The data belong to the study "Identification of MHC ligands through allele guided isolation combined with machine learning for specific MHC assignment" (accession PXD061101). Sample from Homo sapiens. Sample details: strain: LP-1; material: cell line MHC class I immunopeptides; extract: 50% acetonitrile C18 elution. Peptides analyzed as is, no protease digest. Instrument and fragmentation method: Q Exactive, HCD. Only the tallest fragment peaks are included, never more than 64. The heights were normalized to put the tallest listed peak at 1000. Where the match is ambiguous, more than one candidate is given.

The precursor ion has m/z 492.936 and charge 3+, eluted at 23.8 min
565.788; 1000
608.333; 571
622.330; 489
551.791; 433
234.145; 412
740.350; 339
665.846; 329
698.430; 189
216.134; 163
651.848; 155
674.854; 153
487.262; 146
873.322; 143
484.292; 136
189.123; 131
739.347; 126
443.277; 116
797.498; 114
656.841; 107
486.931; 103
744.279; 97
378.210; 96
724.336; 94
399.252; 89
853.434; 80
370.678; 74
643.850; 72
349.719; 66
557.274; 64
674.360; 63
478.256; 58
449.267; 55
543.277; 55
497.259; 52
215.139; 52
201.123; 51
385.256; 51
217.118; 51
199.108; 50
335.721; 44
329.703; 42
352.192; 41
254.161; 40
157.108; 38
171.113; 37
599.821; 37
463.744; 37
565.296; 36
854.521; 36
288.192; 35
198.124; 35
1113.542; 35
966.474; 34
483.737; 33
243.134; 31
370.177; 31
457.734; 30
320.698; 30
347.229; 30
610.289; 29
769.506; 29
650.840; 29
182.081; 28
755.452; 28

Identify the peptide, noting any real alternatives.
RVLDRDGNGFISK (confidence 99%)

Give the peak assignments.
internal IS at 201.123, y2-H2O+ at 216.134, y2-NH3+ at 217.118, y2+ at 234.145, b5++ at 320.698, y3+ at 347.229, b6++ at 378.210, b8++ at 463.744, b9-NH3++ at 483.737, b4+ at 484.292, precursor-H2O+++ at 486.931, precursor-NH3+++ at 487.262, y9++ at 497.259, b10-NH3++ at 557.274, b10++ at 565.788, b11++ at 622.330, y12-H2O++ at 651.848, b12-H2O++ at 656.841, b12++ at 665.846, b9-NH3+ at 966.474, b10-NH3+ at 1113.542

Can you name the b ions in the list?
b4, b5, b6, b8, b10, b11 and b12.

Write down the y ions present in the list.
y2, y3 and y9.

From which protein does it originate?
Calcium-binding protein 8 (CALN1, Q9BXU9), residues 88 to 100.

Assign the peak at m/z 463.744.
The m/z 463.744 peak is b8++, meaning the first 8 residues (RVLDRDGN), charge 2+.